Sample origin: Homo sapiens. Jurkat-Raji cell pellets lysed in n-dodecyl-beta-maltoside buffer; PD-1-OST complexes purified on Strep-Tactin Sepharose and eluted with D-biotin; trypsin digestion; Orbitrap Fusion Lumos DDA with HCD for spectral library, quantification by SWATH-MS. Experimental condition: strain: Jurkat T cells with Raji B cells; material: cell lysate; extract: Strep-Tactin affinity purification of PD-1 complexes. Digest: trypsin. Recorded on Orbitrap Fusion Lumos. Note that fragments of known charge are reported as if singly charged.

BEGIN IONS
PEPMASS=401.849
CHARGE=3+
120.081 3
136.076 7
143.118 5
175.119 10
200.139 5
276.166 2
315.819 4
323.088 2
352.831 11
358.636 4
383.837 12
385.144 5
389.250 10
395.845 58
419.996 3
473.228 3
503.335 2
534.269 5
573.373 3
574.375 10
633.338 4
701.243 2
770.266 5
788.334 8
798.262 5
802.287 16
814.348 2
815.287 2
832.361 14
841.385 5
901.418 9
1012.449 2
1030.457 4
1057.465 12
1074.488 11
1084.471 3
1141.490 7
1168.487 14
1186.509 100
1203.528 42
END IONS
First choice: unidentified